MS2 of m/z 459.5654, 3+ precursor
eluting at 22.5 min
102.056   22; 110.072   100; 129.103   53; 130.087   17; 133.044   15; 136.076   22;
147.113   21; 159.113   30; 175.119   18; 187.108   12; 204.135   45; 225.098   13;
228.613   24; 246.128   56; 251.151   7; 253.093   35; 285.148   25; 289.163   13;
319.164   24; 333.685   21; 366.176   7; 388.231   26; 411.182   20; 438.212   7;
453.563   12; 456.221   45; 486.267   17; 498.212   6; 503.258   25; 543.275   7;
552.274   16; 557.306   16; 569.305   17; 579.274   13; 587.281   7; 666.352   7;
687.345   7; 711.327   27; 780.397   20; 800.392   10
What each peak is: {"y1 +K": 147.113, "y2 +G": 204.135, "y3 +D": 319.164, "y4 +H": 456.221, "y4(2+)": 228.613, "y5 +L": 569.305, "y6 +P": 666.352, "y6(2+)": 333.685, "y8 +GG": 780.397, "y11(2+) +HSV": 552.274, "b3 +C[Carbamidomethyl]LH": 411.182, "b4 +S": 498.212, "b7 +VGG": 711.327, "b11(2+)": 587.281, "y1-H2O": 129.103, "y1-NH3": 130.087, "y2-NH3": 187.108, "y4-H2O": 438.212, "y11-H2O(2+)": 543.275, "b5-H2O": 579.274, "a1": 133.044, "a2": 246.128, "precursor-H2O(3+)": 453.563, "internal HS": 225.098, "internal LH": 251.151, "internal HD": 253.093, "internal LHD": 366.176, "immonium H": 110.072}
Top hit: C[Carbamidomethyl]LHSVGGPLHDGK
Estimated probability: 99%
Modified residues: carbamidomethylation on C1; Formula: C58H93N19O18S; Theoretical neutral mass: 1375.6667 Da; Error: +5.6 ppm; Matched intensity: 74%; Protein match: phosphoenolpyruvate carboxykinase (GTP) (NEMVEDRAFT_v1g166171, A7S417); Species: Nematostella vectensis; Order taken from the database: C1-L2

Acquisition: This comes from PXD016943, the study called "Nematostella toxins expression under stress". Source species: Nematostella vectensis. Sample conditions: material: whole polyps (3 females pooled); strain: North Carolina population; treatment: control (20 °C, normal conditions). The enzyme used for digestion was trypsin. Data were collected with HCD fragmentation on Q Exactive.